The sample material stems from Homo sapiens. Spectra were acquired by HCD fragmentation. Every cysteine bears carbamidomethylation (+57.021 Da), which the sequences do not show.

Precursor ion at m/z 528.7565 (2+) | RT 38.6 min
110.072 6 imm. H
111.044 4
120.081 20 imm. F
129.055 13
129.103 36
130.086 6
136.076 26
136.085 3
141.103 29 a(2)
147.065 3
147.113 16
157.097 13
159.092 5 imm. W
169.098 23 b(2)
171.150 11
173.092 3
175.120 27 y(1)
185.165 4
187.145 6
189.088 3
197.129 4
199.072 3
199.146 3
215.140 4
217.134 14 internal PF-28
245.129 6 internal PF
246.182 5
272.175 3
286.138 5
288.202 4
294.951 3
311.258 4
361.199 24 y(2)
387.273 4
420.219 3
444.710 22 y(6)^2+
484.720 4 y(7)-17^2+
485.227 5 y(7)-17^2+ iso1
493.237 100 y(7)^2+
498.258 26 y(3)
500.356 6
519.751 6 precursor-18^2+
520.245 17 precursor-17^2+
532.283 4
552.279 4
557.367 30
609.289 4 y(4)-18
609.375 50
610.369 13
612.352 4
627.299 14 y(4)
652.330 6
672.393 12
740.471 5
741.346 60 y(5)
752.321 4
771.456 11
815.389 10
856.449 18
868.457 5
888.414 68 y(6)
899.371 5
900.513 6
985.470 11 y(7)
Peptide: APFNEHWR (99%)
PTMs: none
Calculated monoisotopic mass: 1055.4937 Da
Precursor mass error: +4.5 ppm
Matched intensity: 56%
Neutral mass: 1055.498 Da
Stretches of unproven order: none